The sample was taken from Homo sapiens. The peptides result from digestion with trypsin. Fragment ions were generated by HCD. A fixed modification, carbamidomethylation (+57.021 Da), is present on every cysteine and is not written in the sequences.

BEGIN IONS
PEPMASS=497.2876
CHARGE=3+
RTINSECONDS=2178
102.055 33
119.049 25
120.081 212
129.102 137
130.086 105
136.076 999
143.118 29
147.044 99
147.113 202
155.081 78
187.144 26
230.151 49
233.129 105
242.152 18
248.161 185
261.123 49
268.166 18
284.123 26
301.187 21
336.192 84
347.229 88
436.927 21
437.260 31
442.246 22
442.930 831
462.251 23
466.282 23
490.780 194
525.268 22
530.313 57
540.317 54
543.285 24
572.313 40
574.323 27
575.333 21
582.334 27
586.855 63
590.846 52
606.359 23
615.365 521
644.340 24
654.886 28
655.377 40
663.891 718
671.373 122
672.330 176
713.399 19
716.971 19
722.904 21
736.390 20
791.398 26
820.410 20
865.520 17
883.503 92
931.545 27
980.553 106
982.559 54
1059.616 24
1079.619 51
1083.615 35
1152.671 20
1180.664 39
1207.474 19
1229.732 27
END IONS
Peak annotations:
* 147.113 = y1
* 248.161 = y2
* 347.229 = y3
* 462.251 = y4
* 575.333 = y5
* 931.545 = y8
* 466.282 = y8(2+)
* 1059.616 = y9
* 530.313 = y9(2+)
* 586.855 = y10(2+)
* 1229.732 = y11
* 615.365 = y11(2+)
* 663.891 = y12(2+)
* 442.930 = y12(3+)
* 261.123 = b2
* 572.313 = b10(2+)
* 129.102 = y1-18
* 130.086 = y1-17
* 230.151 = y2-18
* 606.359 = y11-18(2+)
* 654.886 = y12-18(2+)
* 655.377 = y12-17(2+)
* 233.129 = a2
* 155.081 = PG internal
* 242.152 = IQ internal
* 268.166 = PGI internal
* 136.076 = Imm-Y
Matches:
  YPGIQTRVLDVTK (90%)
Modifications: none
Matched intensity: 70%
Protein match: Dehydrogenase/reductase SDR family member 6 (BDH2, Q9BUT1)
Position in protein: 49-61
Protein's organism: Homo sapiens